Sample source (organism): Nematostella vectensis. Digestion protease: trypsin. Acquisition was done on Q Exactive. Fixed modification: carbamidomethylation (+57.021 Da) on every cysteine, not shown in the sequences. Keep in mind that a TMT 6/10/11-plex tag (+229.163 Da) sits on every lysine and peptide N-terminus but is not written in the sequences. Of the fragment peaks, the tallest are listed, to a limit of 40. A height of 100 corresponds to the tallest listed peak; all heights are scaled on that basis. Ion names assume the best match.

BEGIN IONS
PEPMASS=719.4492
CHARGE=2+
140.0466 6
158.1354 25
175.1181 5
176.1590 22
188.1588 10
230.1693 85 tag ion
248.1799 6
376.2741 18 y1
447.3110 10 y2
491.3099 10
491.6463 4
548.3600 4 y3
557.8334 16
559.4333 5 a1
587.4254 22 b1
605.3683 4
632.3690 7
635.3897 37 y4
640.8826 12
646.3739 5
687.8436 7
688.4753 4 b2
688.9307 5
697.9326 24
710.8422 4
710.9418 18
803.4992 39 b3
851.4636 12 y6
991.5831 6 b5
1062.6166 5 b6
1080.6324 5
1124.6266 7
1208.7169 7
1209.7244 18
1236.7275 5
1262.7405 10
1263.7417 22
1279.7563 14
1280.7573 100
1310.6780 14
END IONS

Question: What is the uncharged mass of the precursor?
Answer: Taking the proton mass 1.00728 off the m/z and then multiplying by 2 gives 1436.884 Da.

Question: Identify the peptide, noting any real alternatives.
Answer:
1) KTDSTAK (confidence 0.99)